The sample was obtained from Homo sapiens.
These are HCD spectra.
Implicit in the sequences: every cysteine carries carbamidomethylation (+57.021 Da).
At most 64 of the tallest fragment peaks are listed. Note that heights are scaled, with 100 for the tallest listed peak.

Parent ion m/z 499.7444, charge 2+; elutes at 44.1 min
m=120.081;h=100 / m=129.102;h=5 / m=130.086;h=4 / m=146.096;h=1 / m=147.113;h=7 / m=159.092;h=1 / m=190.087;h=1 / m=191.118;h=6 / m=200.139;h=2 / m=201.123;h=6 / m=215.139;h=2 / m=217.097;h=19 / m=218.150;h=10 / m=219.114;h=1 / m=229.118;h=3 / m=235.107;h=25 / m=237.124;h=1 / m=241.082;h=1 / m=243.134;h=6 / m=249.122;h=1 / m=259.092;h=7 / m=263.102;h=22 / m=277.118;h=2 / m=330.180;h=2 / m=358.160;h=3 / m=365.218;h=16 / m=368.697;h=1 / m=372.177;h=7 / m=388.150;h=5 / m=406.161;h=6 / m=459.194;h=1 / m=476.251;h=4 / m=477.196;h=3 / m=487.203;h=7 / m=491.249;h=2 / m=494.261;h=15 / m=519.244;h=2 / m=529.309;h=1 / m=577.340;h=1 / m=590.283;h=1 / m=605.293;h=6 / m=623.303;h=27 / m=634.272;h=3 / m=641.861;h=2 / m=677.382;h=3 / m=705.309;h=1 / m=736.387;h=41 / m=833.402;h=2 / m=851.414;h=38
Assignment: FDIEEFAK
ID confidence: very high, 99%
Precursor error: -1.4 ppm
Share of listed intensity explained: 91%
From protein: Cytosolic non-specific dipeptidase (CNDP2, Q96KP4)
Organism: Homo sapiens
Observed mass: 997.474 Da
Fragment matches:
120.081  imm(F)
736.387  y6
851.414  y7
623.303  y5
235.107  a2
263.102  b2
365.218  y3
494.261  y4
218.150  y2
372.177  internal IEE
259.092  internal EE
487.203  internal DIEE
147.113  y1
605.293  y5-H2O
243.134  internal IE
191.118  internal FA-CO
406.161  internal EEF
201.123  y2-NH3
129.102  y1-H2O
388.150  internal EEF-H2O
476.251  y4-H2O
130.086  y1-NH3
358.160  internal DIE
229.118  internal DI
634.272  b5
477.196  internal EEFA
215.139  internal IE-CO
833.402  y7-H2O
519.244  internal IEEF
200.139  y2-H2O
277.118  internal EF
241.082  internal EE-H2O
249.122  internal EF-CO
219.114  internal FA
368.697  y6^2